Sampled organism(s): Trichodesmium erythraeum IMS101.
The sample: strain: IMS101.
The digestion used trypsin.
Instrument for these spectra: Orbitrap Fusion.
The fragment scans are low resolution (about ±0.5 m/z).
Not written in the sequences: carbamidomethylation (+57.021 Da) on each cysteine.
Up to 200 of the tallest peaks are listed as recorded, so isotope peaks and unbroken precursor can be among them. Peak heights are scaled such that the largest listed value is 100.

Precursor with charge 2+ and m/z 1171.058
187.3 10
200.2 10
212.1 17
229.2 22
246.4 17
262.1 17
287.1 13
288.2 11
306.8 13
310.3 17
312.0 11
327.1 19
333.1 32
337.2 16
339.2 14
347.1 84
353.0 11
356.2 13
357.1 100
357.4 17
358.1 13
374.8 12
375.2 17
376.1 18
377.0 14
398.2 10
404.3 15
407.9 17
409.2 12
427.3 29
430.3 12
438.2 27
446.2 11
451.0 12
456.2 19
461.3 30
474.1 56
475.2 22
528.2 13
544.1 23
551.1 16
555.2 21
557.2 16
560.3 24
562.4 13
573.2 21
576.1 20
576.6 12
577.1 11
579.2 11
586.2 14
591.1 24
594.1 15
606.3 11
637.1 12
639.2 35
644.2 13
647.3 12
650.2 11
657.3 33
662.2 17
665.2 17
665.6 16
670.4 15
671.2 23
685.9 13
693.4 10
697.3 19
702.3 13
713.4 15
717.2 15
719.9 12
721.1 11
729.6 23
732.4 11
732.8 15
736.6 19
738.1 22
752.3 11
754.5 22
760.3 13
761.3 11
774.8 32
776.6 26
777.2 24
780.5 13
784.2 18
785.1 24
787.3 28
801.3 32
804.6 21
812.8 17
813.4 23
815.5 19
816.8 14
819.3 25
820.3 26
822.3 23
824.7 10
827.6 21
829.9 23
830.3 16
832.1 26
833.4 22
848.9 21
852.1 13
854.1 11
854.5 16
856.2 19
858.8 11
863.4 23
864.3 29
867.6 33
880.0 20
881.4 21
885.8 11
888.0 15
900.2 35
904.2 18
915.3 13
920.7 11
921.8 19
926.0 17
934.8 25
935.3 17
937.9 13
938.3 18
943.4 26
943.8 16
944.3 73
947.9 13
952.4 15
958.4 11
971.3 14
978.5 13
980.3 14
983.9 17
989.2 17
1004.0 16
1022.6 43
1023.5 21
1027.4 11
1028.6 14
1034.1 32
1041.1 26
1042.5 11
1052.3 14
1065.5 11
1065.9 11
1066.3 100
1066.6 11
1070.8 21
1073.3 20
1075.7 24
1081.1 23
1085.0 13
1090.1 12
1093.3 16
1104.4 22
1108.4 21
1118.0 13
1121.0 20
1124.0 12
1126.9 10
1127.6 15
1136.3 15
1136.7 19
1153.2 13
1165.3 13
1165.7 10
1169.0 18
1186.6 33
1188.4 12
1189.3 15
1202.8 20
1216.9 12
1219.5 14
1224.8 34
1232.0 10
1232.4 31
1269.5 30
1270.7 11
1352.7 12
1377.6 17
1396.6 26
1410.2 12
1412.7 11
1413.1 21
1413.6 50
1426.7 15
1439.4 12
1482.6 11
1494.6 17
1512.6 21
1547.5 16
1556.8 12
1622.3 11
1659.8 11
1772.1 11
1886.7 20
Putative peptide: LDQVPGGYVGSGFSNSGGSNGASVK
Estimated confidence: very likely, 90%
Runners-up: none in contention
Monoisotopic mass: 2340.0982 Da
Explained intensity: 11%
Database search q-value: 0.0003
Organism: Trichodesmium erythraeum
Precursor neutral mass: 2340.101 Da
Residues the ladder does not order: L1-Q3, P5-Y8, G10-S11, G12-N15, S16-G18, S19-N20, S23-K25
Ions assigned: 333.1 y3+; 404.3 y4+; 461.3 y5+; 662.2 y7+; 863.4 y10+; 1412.7 y16+; 357.1 b3+; 456.2 b4+; 830.3 b8+; 1073.3 b11+; 438.2 b4-H2O+; 650.2 b7-NH3+; 813.4 b8-NH3+; 639.2 a7+; 958.4 a10+; 229.2 b2+ or y2-NH3+